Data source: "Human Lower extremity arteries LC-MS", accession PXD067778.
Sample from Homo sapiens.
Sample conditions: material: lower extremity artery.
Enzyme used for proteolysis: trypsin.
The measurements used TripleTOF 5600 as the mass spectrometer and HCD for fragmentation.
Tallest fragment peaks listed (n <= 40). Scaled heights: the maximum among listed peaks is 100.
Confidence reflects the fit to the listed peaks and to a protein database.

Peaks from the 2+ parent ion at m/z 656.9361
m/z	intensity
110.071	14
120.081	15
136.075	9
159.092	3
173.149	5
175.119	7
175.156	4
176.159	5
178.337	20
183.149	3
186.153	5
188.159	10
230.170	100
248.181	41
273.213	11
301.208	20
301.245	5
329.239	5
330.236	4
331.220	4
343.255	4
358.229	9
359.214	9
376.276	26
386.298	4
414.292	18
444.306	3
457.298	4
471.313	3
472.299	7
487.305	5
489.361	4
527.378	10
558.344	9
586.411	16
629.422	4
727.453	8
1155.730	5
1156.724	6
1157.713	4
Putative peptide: [TMT6plex]-ALLEAPLK[TMT6plex] 99%
Elemental formula: C56[13C]8H111N11[15N]2O15 | Calculated monoisotopic mass: 1311.8532 Da | Precursor mass error: +3.4 ppm | Bonds covered: 6 of 7 | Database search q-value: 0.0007 | Protein match: Latent-transforming growth factor beta-binding protein 2 (LTBP2, Q14767) | Measured neutral mass: 1311.858 Da | Order not shown by the fragments: E4-A5
Marked peaks: 376.276 = y1 | 489.361 = y2 | 586.411 = y3 | 301.208 = b1 | 414.292 = b2 | 527.378 = b3 | 727.453 = b5 | 273.213 = a1 | 386.298 = a2 | 230.170 = whole tag